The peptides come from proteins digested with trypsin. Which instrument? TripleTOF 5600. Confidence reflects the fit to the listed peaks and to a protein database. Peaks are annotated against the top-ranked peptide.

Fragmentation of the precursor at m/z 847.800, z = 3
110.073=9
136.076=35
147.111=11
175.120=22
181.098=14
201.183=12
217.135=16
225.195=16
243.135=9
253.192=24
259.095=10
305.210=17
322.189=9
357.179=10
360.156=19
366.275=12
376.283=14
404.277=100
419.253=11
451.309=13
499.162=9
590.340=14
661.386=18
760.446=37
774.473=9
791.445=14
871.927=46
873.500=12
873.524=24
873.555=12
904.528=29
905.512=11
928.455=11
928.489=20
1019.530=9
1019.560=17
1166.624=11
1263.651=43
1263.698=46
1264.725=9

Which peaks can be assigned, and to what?
136.076 imm(Y)
175.120 y(1)+
243.135 internal IE
322.189 y(2)+
357.179 internal LEN
360.156 internal PFD
376.283 a(1)+
404.277 b(1)+
760.446 b(5)+
791.445 y(6)+
873.524 b(6)+
904.528 y(7)+
1019.560 y(8)+
1166.624 y(9)+
1263.651 y(10)+

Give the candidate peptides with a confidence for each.
[iTRAQ8plex]-VPTTGIIEYPFDLENIIFR - 99%